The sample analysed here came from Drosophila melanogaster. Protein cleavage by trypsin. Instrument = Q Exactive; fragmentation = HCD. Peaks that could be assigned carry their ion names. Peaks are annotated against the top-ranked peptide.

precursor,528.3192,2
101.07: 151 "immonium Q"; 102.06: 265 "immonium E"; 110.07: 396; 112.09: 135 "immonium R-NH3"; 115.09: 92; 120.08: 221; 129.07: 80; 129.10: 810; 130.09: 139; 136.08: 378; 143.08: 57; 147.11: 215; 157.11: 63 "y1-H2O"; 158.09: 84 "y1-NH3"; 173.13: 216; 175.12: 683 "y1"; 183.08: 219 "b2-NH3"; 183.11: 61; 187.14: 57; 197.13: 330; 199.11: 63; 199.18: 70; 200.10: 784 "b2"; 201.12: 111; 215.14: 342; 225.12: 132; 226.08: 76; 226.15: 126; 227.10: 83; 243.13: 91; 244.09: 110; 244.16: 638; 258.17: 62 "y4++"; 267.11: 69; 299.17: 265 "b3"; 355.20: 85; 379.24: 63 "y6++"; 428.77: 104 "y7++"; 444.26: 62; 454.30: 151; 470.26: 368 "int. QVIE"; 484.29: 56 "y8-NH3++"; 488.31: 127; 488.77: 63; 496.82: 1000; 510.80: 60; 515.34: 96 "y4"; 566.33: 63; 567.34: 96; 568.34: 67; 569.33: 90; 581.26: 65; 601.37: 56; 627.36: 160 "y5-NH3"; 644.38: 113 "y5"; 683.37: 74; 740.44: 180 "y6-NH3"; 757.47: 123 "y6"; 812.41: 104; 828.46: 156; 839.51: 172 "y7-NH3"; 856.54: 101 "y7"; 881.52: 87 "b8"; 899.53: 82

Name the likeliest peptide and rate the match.
1. AQVIEALRR [99%]

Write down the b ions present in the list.
b2, b3 and b8.

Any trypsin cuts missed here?
The enzyme failed to cut after R8, giving a count of 1.

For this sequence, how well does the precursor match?
The calculated m/z is 528.3196, so the error is -0.8 ppm.

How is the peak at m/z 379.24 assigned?
The peak at m/z 379.24 comes from y6++, that is, the last 6 residues (IEALRR), charge 2+.